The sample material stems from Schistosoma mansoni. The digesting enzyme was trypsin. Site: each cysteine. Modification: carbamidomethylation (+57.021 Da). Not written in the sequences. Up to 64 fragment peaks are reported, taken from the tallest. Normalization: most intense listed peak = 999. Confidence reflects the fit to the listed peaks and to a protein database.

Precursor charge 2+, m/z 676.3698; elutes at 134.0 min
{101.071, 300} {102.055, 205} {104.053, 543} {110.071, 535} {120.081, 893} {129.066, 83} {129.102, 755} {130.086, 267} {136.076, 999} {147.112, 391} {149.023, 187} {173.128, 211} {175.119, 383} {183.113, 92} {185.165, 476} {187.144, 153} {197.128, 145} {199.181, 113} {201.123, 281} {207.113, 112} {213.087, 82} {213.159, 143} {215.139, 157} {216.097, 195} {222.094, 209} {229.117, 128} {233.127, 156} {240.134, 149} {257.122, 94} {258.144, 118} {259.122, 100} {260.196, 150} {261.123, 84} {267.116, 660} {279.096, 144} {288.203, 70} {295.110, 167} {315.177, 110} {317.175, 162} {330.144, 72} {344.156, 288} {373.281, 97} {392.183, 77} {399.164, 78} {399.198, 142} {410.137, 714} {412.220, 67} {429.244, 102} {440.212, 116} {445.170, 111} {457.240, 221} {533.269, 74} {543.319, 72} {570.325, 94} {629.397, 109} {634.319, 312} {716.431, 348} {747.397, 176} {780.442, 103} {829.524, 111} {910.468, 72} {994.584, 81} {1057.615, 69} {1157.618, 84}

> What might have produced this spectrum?
MYDLISGAQILK, probability 0.99

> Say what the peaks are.
imm(Q) 101.07 | imm(M) 104.05 | y1-H2O 129.10 | y1-NH3 130.09 | imm(Y) 136.08 | y1 147.11 | int(SGA) 216.10 | int(ISG-H2O) 240.13 | int(GAQ) 257.12 | int(ISG) 258.14 | y2 260.20 | a2 267.12 | b2 295.11 | int(SGAQ) 344.16 | y3 373.28 | int(YDL) 392.18 | b3 410.14 | y6 629.40 | y7 716.43 | y10 1057.62